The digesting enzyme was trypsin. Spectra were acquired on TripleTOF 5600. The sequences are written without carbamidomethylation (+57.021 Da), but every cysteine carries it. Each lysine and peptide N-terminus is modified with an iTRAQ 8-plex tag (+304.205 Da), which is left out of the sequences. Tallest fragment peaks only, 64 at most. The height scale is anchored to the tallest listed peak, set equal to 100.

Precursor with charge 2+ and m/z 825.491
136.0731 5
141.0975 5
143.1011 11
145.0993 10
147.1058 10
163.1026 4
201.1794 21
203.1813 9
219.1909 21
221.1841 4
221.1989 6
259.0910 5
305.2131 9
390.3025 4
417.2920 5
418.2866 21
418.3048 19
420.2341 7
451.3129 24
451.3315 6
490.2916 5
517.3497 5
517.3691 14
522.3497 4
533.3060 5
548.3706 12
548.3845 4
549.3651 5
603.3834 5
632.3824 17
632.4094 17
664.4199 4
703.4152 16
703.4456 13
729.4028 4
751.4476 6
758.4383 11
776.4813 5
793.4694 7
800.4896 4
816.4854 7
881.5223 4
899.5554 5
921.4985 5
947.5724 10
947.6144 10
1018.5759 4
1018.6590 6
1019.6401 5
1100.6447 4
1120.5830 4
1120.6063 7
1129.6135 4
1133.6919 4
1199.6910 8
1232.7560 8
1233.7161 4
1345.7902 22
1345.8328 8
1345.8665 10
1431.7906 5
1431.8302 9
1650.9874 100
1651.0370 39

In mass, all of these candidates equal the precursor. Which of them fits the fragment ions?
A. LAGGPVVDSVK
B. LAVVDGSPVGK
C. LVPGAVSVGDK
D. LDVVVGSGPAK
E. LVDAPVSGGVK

E, sequence LVDAPVSGGVK.

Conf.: 0.99
Marked peaks:
y1: 451.3129
y4: 664.4199
y5: 751.4476
y7: 947.5724
b1: 418.3048
b2: 517.3691
b3: 632.3824
b4: 703.4152
b5: 800.4896
b6: 899.5554
b9: 1100.6447
b10: 1199.6910
b6-18: 881.5223
a1: 390.3025
precursor-18^2: 816.4854
whole tag: 305.2131